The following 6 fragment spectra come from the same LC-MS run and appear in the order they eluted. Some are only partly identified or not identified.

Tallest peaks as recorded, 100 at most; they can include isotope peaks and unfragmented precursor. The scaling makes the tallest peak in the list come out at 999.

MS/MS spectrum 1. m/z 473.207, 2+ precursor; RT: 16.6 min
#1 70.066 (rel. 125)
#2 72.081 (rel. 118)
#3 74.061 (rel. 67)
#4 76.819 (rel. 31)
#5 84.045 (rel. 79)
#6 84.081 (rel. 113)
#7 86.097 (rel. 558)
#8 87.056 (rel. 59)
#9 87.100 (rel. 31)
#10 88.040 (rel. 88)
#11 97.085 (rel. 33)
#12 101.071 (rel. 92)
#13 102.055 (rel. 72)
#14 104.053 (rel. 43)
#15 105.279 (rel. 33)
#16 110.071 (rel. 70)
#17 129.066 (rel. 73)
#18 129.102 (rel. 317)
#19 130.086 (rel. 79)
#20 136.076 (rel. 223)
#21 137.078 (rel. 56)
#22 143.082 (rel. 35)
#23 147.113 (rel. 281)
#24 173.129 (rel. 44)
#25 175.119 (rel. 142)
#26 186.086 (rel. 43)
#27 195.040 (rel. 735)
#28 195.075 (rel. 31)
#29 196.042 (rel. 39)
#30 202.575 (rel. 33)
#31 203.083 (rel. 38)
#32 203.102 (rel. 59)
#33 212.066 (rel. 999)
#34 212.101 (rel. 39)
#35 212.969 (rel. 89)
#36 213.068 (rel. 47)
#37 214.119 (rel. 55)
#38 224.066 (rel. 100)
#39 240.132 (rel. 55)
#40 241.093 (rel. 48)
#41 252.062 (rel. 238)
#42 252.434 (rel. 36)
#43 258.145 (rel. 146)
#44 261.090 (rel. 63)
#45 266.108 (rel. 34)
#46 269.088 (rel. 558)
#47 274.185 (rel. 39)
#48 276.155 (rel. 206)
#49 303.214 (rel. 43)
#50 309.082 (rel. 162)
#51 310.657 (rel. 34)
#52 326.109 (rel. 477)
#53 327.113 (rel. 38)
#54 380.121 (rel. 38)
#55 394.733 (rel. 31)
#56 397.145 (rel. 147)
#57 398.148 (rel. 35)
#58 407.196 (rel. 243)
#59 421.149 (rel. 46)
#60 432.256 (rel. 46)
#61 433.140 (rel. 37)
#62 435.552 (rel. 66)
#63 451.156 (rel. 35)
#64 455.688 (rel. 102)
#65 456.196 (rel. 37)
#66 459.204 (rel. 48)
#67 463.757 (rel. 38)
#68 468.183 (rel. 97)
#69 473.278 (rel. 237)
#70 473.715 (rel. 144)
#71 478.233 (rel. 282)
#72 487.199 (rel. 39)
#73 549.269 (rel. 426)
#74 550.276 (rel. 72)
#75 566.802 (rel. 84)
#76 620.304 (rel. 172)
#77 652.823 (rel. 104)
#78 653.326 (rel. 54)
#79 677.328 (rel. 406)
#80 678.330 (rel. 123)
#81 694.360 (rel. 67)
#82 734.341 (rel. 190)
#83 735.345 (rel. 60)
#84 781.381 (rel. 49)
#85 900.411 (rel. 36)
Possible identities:
1. N(-17.03)NGGAAAMEK: 0.35
2. NN(-17.03)GGAAAMEK: 0.35
3. none of these: 0.30
Assigned peaks under the best match:
212.066 b2
195.040 b2-NH3
269.088 b3
326.109 b4
549.269 y5
677.328 y7
129.102 y1-H2O
478.233 y4
147.113 y1
407.196 y3
252.062 b3-NH3
276.155 y2
620.304 y6
309.082 b4-NH3
397.145 b5
258.145 y2-H2O
678.330 y7 isotope
84.081 imm K-NH3
468.183 b6
101.071 internal-GA-CO
84.045 imm E-H2O
130.086 y1-NH3
129.066 internal-GA
550.276 y5 isotope
102.055 imm E
261.090 internal-ME
87.056 imm N
214.119 internal-AAA
241.093 a3
213.068 b2 isotope
104.053 imm M
186.086 internal-GGA
196.042 b2-NH3 isotope
380.121 b5-NH3
203.083 internal-AM
327.113 b4 isotope
398.148 b5 isotope
451.156 b6-NH3
143.082 internal-AA
310.657 y6 2+

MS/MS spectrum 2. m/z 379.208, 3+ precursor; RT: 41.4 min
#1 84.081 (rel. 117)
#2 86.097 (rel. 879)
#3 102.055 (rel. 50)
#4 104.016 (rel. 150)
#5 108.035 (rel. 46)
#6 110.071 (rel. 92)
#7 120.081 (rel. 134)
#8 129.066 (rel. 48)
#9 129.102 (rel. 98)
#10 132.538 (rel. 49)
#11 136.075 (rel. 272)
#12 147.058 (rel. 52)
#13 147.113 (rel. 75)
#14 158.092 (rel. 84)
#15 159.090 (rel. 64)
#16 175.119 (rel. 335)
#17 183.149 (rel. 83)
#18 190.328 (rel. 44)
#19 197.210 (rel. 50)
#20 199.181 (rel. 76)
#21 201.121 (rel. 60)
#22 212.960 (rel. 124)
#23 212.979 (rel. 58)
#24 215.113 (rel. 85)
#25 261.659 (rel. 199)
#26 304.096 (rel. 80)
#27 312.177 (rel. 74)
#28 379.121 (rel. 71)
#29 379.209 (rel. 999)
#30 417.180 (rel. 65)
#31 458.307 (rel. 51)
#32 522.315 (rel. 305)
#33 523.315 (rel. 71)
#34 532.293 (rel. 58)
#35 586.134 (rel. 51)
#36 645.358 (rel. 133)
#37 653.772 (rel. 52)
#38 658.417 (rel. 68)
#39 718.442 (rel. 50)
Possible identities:
1. C(+71.04)ELPVPLHR as its M+1 isotope: 0.98
Assigned peaks:
86.097 imm L/I
175.119 y1
522.315 y4
261.659 y4 2+
110.071 imm H
158.092 y1-NH3
304.096 b2
312.177 y2
523.315 y4 isotope
417.180 b3
147.058 a1
718.442 y6
102.055 imm E

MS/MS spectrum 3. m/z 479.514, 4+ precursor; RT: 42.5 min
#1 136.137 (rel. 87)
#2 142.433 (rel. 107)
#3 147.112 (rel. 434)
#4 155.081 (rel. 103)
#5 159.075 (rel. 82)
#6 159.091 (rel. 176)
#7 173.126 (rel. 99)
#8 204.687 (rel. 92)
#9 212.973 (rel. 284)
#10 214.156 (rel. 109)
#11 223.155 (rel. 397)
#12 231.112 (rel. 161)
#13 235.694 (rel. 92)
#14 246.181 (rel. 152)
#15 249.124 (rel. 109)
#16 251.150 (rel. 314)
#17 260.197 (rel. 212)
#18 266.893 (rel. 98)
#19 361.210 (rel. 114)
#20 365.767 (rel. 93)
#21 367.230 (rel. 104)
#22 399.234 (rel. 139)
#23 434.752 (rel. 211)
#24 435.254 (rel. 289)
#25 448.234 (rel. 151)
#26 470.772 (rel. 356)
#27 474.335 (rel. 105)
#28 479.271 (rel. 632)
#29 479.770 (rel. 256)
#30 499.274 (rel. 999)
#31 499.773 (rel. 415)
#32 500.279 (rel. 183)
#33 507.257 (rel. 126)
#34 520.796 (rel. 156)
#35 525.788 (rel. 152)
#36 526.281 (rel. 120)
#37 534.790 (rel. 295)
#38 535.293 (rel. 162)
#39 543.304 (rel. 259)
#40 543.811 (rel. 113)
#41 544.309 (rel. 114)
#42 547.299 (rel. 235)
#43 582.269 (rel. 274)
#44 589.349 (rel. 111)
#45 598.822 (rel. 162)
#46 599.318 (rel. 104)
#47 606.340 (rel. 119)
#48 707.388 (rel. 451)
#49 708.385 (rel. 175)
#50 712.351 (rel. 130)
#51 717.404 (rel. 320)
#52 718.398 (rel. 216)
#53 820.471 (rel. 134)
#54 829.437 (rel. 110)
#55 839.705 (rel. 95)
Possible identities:
1. RIERELAEAQEDTILK as its M+1 isotope: 0.99
Assigned peaks:
499.274 b8 2+
147.112 y1
499.773 b8 2+ isotope
534.790 b9 2+
435.254 b7 2+ isotope
718.398 y6
260.197 y2
434.752 b7 2+
500.279 b8 2+ 2nd isotope
598.822 b10 2+
535.293 b9 2+ isotope
525.788 b9-H2O 2+
399.234 b3
712.351 b12-NH3 2+
526.281 b9-NH3 2+
589.349 y5
829.437 y7-NH3
599.318 b10 2+ isotope

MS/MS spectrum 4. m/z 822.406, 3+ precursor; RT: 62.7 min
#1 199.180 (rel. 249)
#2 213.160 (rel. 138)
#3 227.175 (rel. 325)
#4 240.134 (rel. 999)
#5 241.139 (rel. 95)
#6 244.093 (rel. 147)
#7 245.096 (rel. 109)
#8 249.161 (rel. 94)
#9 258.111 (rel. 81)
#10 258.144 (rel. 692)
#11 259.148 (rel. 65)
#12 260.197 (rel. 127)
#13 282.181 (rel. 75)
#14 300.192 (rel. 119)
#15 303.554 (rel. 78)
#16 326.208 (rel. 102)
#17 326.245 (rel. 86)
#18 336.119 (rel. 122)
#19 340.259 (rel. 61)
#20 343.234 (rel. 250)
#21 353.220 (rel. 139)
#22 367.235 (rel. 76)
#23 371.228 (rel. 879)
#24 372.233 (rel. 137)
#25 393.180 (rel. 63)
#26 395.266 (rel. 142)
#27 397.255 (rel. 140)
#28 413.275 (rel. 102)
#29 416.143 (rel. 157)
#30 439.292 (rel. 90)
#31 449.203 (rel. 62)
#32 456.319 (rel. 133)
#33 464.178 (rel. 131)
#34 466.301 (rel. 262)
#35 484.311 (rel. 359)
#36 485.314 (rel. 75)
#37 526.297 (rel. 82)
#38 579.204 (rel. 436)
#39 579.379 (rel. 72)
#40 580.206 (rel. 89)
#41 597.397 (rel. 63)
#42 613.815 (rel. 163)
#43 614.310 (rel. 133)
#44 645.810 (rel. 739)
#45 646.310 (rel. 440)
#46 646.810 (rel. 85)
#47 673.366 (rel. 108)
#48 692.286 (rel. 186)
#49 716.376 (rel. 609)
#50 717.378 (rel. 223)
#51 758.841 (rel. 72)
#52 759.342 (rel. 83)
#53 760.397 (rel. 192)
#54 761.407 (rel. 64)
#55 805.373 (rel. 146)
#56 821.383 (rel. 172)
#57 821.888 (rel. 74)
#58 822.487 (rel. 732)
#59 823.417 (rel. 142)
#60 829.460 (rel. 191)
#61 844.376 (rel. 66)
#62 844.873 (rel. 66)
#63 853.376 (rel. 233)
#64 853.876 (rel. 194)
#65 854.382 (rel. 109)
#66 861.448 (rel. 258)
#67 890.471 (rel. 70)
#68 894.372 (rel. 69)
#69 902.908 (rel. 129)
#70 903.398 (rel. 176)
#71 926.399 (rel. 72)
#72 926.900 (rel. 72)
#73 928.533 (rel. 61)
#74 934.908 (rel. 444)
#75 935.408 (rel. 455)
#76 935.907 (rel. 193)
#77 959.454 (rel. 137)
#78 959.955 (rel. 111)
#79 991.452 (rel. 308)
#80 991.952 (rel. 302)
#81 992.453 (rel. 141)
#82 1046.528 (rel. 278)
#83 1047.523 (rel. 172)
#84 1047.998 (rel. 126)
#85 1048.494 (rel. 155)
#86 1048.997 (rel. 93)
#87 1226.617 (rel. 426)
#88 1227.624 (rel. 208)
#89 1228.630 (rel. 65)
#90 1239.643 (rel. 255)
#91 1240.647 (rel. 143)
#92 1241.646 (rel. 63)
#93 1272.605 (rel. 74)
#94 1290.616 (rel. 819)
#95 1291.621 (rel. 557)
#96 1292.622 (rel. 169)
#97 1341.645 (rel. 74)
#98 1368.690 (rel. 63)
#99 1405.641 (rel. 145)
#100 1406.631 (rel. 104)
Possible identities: unidentified

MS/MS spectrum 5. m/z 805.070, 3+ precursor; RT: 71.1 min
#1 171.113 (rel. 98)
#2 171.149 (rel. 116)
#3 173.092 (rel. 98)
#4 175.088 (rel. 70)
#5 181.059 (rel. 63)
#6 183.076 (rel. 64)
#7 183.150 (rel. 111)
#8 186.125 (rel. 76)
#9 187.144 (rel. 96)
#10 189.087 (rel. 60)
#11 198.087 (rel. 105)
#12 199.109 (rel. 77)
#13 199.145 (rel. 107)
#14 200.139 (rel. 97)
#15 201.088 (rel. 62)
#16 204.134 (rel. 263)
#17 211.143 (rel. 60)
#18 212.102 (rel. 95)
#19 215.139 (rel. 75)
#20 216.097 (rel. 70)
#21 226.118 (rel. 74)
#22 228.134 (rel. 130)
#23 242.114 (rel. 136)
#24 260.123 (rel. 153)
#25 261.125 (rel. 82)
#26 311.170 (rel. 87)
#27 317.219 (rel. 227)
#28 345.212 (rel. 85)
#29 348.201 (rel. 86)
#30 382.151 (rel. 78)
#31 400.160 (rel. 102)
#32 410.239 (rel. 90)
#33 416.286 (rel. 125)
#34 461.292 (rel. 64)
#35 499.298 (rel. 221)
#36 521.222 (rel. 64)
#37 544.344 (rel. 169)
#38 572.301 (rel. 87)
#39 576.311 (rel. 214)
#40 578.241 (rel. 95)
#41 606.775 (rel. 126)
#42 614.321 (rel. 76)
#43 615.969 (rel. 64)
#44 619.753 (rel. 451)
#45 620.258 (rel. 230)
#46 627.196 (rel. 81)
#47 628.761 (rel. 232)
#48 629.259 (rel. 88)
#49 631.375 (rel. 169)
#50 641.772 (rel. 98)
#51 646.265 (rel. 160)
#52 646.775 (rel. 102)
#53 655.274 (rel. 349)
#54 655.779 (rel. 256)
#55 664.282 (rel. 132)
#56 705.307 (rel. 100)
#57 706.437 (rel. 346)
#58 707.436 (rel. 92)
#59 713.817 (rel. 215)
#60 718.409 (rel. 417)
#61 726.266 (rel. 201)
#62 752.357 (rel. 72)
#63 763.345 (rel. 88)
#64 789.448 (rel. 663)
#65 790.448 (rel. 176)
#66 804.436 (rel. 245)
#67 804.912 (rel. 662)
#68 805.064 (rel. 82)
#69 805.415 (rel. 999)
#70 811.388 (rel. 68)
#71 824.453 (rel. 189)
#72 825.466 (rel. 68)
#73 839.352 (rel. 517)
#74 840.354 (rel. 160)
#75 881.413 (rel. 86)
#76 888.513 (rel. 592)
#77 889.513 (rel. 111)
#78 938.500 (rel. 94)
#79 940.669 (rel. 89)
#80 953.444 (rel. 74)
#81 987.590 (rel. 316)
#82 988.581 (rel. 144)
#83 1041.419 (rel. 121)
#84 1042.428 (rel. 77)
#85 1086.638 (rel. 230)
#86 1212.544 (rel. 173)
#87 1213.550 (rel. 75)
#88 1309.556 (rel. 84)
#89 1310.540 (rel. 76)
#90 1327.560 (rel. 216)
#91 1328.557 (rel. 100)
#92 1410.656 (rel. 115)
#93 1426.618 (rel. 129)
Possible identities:
1. DSDHGDVLW(+15.99)NTAVVVASSGAVLGK: 0.90
Assigned peaks:
789.448 y9
888.513 y10
839.352 b8
619.753 b11-H2O 2+
718.409 y8
655.274 b12-H2O 2+
987.590 y11
204.134 y2
655.779 b12-H2O 2+ isotope
628.761 b11 2+
620.258 b11-H2O 2+ isotope
1086.638 y12
317.219 y3
1327.560 b12
713.817 b13 2+
726.266 b7
790.448 y9 isotope
544.344 y6
631.375 y7
840.354 b8 isotope
664.282 b12 2+
228.134 internal-GAV
1426.618 b13
416.286 y4
1041.419 b9
171.149 internal-VV-CO
889.513 y10 isotope
199.145 internal-VV
198.087 internal-NT-H2O
1328.557 b12 isotope
705.307 b13-NH3 2+
171.113 internal-AV
173.092 internal-TA
578.241 b10 2+
629.259 b11 2+ isotope
763.345 b14 2+
1309.556 b12-H2O
627.196 b6
1042.428 b9 isotope
1310.540 b12-NH3
186.125 y2-H2O
216.097 internal-NT
521.222 b9 2+

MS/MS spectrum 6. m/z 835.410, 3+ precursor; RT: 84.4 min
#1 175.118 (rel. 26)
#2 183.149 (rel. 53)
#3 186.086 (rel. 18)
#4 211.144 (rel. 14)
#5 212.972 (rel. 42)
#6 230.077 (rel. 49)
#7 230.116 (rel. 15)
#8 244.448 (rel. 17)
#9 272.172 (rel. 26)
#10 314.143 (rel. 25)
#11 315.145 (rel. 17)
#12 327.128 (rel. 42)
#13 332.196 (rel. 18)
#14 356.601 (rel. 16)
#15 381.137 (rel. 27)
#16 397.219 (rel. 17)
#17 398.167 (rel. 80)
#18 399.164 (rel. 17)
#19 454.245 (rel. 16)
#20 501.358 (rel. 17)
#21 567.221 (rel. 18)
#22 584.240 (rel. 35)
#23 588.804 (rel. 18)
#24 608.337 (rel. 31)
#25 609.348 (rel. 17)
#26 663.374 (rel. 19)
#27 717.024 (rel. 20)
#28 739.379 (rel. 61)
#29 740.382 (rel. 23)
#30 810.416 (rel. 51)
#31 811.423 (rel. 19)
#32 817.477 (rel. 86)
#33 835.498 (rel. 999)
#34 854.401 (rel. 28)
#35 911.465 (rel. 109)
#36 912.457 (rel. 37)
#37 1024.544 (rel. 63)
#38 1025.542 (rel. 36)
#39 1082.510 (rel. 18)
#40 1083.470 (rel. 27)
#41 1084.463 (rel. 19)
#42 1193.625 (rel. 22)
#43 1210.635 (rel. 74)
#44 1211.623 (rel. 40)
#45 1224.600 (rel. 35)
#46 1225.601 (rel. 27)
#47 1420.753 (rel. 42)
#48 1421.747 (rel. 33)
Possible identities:
1. DNPAWWQGQPIWLTAMYQGLK as its M+1 isotope: 0.95
Assigned peaks:
911.465 y8
398.167 b4
1210.635 y10
1024.544 y9
739.379 y6
183.149 internal-PI-CO
810.416 y7
230.077 b2
327.128 b3
1420.753 y12
1025.542 y9 isotope
584.240 b5
1421.747 y12 isotope
608.337 y5
381.137 b4-NH3
1083.470 b9
314.143 internal-QGQ
740.382 y6 isotope
811.423 y7 isotope
186.086 internal-QG
567.221 b5-NH3
315.145 internal-WQ
211.144 internal-PI

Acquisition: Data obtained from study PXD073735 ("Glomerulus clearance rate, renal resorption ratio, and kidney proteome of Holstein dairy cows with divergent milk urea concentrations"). Sample from Bos taurus. Sample details: strain: German Holstein; material: kidney cortex and medulla; medium: total mixed ration, 15% crude protein. Protease used: trypsin. Data acquired on Q Exactive HF.